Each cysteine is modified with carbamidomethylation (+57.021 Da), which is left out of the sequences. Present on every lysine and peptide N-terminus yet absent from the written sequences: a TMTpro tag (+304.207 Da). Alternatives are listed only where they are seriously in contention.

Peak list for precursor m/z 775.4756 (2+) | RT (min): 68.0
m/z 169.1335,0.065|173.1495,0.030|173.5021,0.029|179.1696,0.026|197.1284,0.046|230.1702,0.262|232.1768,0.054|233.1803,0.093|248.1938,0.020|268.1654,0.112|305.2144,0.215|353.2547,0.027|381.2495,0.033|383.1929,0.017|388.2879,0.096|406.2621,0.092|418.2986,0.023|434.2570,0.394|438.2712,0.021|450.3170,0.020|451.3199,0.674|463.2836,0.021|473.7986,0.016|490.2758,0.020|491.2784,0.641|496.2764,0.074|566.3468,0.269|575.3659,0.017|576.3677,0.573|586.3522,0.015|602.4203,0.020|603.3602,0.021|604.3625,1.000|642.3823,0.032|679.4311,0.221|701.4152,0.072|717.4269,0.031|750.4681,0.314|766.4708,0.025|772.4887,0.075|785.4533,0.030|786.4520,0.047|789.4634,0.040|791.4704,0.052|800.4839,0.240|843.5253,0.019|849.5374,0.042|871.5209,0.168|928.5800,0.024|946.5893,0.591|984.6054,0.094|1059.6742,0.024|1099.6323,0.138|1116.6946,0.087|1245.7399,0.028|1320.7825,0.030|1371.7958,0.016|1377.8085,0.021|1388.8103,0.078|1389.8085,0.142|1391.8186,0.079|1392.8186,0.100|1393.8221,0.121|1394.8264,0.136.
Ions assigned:
451.3199 → y(1)
566.3468 → y(2)
679.4311 → y(3)
750.4681 → y(4)
849.5374 → y(5)
946.5893 → y(6)
473.7986 → y(6) 2+
1059.6742 → y(7)
1116.6946 → y(8)
434.2570 → b(1)
491.2784 → b(2)
604.3625 → b(3)
701.4152 → b(4)
800.4839 → b(5)
871.5209 → b(6)
984.6054 → b(7)
1099.6323 → b(8)
928.5800 → y(6)-H2O
586.3522 → b(3)-H2O
406.2621 → a(1)
463.2836 → a(2)
576.3677 → a(3)
772.4887 → a(5)
843.5253 → a(6)
766.4708 → precursor-H2O 2+
169.1335 → int. PV-CO
197.1284 → int. PV
268.1654 → int. GLP
381.2495 → int. LPVA
496.2764 → int. PVALD
305.2144 → tag ion
Ranked matches:
1. EGLPVALDK, probability 99%
Elemental formula: C58[13C]14H122N12[15N]4O20 | Theoretical neutral mass: 1548.9372 Da | Bonds covered: 8 of 8 | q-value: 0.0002 | Order not fixed by the main ion series: none

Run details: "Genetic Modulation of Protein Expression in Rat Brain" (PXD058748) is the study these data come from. Biological source: Rattus norvegicus. Experimental condition: material: whole brain. Proteins were proteolysed with trypsin. MS instrument: Orbitrap Fusion | fragmentation: HCD.